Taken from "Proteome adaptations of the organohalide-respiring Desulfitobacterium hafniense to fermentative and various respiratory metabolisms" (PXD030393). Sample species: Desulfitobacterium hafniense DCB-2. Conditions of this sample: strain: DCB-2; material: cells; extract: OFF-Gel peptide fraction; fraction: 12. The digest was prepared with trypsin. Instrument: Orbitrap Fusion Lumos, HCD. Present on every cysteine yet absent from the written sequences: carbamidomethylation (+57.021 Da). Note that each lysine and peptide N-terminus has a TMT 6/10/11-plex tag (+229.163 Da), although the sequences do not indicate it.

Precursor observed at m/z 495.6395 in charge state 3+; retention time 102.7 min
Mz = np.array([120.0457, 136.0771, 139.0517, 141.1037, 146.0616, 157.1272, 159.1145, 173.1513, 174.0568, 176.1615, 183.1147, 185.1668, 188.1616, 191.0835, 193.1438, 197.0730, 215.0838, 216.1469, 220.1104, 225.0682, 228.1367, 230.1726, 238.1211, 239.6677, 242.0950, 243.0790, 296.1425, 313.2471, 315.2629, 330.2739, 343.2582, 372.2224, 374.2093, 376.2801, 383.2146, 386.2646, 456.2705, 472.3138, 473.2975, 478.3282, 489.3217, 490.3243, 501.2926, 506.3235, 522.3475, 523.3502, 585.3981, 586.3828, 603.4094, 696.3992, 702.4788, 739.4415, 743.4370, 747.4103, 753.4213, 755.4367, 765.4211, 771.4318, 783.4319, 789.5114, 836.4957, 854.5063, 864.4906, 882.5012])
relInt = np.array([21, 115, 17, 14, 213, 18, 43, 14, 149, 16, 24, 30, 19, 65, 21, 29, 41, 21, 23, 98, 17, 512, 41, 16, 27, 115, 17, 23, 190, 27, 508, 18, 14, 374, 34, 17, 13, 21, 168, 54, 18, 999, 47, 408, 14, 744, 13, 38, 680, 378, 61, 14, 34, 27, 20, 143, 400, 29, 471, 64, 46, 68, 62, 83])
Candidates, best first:
1. IYW[+3.9949]SVLNK (prob. 0.90)
Modified residues: oxidation to kynurenine on W3
Chemical formula: C65[13C]8H115N13[15N]2O17
Mass error: +10.9 ppm
Matched intensity: 72%
Cleavages seen: 7 of 7
Protein: CTP synthase (pyrG, Q24MK9)
Location: 94-101
Neutral mass: 1483.897 Da
What each peak is: y2 490.3243, y3 603.4094, whole tag 230.1726, b1 343.2582, b4 783.4319, b2 506.3235, b4-H2O 765.4211, b3 696.3992, y1 376.2801, a1 315.2629, y2-NH3 473.2975, a4 755.4367, imm Y 136.0771, b5 882.5012, a5 854.5063, y5 789.5114, b5-H2O 864.4906, y4 702.4788, a2 478.3282, y3-NH3 586.3828, y2-H2O 472.3138, int(LN) 228.1367, y3-H2O 585.3981